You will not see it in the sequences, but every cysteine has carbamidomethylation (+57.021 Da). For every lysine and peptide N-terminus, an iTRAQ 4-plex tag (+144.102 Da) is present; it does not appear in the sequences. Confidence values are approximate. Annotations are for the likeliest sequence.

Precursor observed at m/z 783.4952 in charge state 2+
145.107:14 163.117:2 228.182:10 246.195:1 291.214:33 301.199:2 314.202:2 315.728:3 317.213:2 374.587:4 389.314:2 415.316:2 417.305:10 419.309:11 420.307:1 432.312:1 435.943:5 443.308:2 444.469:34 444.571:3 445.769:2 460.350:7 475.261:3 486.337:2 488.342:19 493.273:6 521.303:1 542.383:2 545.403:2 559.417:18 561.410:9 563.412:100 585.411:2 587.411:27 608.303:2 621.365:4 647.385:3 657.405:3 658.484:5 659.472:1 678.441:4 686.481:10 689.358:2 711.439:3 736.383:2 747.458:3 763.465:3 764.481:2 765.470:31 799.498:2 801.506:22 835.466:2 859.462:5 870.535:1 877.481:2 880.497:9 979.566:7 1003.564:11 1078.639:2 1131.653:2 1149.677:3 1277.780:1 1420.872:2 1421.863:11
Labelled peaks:
291.214,y1 +K
563.412,y2 +K
678.441,y3 +D
765.470,y4 +S
880.497,y5 +D
979.566,y6 +V
1078.639,y7 +V
1149.677,y8 +A
417.305,b1 +K
488.342,b2 +A
587.411,b3 +V
686.481,b4 +V
801.506,b5 +D
1003.564,b7 +SD
545.403,y2-H2O
747.458,y4-H2O
1131.653,y8-H2O
870.535,b6-H2O
389.314,a1
460.350,a2
559.417,a3
658.484,a4
475.261,int. SDK
Potential peptides:
1. KAVVDSDKK (99%)
Mods: only the fixed ones; Share of listed intensity explained: 66%; Protein: Probable ATP-dependent RNA helicase DDX46 (DDX46, Q7L014); Observed mass: 1564.976 Da; Residues the ladder does not order: none

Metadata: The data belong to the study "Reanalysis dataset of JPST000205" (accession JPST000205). Sample from Homo sapiens. Sample details: strain: HCT116; material: cells; health: colorectal cancer; itraq mix: metastatic clone (116, 117) vs non-metastatic parent clone (114, 115). The enzyme used for digestion was trypsin. Note that the instrument was LTQ Orbitrap Velos.